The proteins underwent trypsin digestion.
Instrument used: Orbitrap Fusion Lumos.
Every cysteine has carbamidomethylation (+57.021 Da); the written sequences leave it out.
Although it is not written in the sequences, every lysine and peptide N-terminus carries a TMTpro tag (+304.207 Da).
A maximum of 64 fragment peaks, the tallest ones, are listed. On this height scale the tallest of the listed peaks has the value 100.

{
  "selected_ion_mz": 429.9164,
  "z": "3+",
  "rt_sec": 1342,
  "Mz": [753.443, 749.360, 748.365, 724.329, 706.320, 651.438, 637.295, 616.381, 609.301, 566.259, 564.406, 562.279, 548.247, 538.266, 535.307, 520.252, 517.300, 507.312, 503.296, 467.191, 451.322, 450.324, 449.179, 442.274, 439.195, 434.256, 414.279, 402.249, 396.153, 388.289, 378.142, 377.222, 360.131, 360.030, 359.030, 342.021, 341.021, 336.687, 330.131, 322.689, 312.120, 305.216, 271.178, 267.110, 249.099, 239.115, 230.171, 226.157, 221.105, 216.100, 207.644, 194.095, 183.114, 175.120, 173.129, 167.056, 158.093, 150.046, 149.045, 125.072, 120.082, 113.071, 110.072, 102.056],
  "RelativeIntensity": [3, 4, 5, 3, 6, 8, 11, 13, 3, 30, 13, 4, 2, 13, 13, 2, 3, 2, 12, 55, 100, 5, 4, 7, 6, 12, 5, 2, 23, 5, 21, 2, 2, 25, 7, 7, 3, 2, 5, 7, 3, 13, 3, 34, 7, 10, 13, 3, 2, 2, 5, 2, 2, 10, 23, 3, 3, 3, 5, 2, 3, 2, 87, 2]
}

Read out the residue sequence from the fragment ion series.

The precursor ion at m/z 429.9164 carries charge 3+, so its neutral mass is 1286.727 Da.

Beginning at water plus a proton (19.018), read the y ions from the C-terminus:
y1 175.120: +156.102 = R
y3 402.249: +227.129 = a gap consistent with A + R, or L/I + N, or Q + V
y4 503.296: +101.047 = T
y5 616.381: +113.085 = L/I
y6 753.443: +137.062 = H
The gap from the last y ion to the whole peptide (MH+) is 534.29, which corresponds to a gap consistent with E + T, after taking off the terminal +304.21

b ions in order from the N-terminus, measured from a proton (1.007):
b1 434.256: +433.249 = E with the terminal +304.21
b2 535.307: +101.051 = T

So far the sequence reads ETHLT[gap 227.129]R, with masses in place of the unread parts. Mass does not tell L from I, so L stands for either.

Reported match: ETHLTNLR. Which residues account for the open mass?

- NL: calculated 227.127, observed 227.129
Peptide mass: 1286.727 Da (calculated).

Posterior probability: 0.99
Interpreted peaks: 102.056 is immonium E | 110.072 is immonium H | 158.093 is y(1)-NH3 | 175.120 is y(1) | 271.178 is y(2)-NH3 | 305.216 is tag ion | 336.687 is b(3)++ | 377.222 is y(6)++ | 402.249 is y(3) | 434.256 is b(1) | 503.296 is y(4) | 507.312 is a(2) | 517.300 is b(2)-H2O | 535.307 is b(2) | 616.381 is y(5) | 753.443 is y(6)